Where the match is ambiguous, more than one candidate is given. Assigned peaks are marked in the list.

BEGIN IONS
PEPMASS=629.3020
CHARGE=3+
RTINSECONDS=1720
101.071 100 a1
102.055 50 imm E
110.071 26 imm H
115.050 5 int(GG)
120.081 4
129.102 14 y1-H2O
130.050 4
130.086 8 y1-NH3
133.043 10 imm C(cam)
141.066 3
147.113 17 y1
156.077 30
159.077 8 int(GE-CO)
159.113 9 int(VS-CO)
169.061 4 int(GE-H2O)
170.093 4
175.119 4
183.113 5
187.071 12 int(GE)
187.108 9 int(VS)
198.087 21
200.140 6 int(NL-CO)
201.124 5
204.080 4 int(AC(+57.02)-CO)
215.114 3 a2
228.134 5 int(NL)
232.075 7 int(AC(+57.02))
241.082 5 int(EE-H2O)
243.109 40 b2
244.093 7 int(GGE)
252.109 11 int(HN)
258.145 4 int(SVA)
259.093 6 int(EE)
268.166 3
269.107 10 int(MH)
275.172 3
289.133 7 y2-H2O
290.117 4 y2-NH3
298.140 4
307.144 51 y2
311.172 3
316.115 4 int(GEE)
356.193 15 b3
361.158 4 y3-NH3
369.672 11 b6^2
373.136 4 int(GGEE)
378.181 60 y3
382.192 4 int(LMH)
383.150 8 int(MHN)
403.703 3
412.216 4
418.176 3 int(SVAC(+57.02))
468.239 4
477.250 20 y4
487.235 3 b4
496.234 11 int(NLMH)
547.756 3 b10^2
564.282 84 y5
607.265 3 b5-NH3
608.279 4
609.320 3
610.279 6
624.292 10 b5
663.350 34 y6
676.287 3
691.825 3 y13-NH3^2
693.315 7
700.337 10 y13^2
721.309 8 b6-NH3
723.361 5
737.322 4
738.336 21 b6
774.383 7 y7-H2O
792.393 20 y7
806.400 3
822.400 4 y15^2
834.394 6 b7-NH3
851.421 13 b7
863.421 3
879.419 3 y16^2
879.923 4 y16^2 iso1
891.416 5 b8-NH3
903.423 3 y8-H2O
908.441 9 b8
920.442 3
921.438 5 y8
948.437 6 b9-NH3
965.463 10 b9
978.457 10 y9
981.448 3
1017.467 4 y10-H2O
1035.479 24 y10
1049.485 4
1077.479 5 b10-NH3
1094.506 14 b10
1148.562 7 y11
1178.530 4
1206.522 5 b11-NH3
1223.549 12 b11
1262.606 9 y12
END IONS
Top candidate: (+57.02)-ANLMHNLGGEEVSVAC(+57.02)K - 85%
Mods: carbamidomethylation on the N-terminus and carbamidomethylation on C16; Molecular formula: C77H128N24O27S2; Precursor mass error: +1.0 ppm; Matched intensity: 86%; Cleavages seen: 16 of 16; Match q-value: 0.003; Species: Mus musculus; Precursor neutral mass: 1884.884 Da; Order taken from the database: none

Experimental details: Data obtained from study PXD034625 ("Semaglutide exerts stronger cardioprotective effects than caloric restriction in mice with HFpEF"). The sample is from Mus musculus. Sample conditions: material: blood plasma. Protein digestion was performed with trypsin. MS/MS fragmentation: HCD.